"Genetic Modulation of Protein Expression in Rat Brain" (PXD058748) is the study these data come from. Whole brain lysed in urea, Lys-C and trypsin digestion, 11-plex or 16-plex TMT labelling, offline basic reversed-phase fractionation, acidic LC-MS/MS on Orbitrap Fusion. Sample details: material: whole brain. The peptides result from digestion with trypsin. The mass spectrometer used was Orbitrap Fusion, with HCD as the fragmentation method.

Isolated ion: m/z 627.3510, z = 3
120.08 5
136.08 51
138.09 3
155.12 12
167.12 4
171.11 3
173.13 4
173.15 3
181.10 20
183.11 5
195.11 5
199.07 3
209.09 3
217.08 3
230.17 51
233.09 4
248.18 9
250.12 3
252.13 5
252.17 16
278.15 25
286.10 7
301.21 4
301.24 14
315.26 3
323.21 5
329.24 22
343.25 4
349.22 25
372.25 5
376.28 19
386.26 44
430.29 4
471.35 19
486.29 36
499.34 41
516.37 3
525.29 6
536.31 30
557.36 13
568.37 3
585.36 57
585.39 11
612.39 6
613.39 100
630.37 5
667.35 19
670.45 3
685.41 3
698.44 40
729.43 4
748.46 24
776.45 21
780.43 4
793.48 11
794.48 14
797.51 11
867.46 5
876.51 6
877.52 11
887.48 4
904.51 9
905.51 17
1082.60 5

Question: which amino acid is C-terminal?
Lysine, i.e. K.

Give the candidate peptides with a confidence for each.
[TMT6plex]-AANVLVSESLMC[Carbamidomethyl]K[TMT6plex]
Match probability: 0.99

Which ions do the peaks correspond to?
y1 +K[TMT6plex] 376.28, y2 +C[Carbamidomethyl] 536.31, y3 +M 667.35, y4 +L 780.43, y5 +S 867.46, b1 +[TMT6plex]-A 301.21, b2 +A 372.25, b3 +N 486.29, b4 +V 585.36, b5 +L 698.44, b6 +V 797.51, b9-H2O 1082.60, a4 557.36, a5 670.45, whole tag 230.17